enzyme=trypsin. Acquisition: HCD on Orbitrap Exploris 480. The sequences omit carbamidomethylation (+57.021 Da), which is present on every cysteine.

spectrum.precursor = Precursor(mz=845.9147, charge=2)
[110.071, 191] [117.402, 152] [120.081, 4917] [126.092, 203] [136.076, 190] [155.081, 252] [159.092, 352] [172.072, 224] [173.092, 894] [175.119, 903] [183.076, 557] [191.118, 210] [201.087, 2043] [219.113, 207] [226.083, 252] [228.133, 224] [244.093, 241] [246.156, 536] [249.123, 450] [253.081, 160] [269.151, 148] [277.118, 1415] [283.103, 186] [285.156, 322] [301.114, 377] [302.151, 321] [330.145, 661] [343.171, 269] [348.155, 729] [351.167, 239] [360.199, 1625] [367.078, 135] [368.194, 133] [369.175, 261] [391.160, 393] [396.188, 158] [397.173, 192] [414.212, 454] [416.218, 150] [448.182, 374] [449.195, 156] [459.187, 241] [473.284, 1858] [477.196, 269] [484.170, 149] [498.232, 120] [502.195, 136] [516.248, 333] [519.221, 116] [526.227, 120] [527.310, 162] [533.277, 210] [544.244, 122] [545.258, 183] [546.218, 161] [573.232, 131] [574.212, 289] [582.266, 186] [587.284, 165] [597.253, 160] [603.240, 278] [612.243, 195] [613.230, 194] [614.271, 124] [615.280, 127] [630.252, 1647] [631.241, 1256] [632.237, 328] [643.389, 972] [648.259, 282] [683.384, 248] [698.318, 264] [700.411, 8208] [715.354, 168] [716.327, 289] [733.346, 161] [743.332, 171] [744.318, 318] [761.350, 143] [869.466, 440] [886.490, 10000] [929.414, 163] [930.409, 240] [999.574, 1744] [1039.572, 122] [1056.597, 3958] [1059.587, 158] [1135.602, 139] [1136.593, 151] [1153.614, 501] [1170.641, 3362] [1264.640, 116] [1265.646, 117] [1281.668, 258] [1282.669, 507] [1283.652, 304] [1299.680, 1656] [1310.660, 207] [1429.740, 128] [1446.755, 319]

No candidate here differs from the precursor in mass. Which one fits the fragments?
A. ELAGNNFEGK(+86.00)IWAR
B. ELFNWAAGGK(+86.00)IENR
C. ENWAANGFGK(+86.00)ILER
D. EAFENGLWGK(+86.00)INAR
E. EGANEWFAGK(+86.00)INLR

Final answer: D, EAFENGLWGK(+86.00)INAR.

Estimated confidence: confident, 99%
Annotation:
120.081: F immonium
159.092: W immonium
173.092: a2
175.119: y1
183.076: b2-H2O
201.087: b2
246.156: y2
283.103: int(ENG-H2O)
285.156: int(NGL)
301.114: int(ENG)
330.145: b3-H2O
343.171: y3-NH3
348.155: b3
360.199: y3
391.160: int(FEN)
414.212: int(GLWG)
448.182: int(FENG)
459.187: b4-H2O
473.284: y4
477.196: b4
573.232: b5-H2O
574.212: b5-NH3
630.252: b6-H2O
631.241: b6-NH3
648.259: b6
743.332: b7-H2O
744.318: b7-NH3
761.350: b7
929.414: b8-H2O
930.409: b8-NH3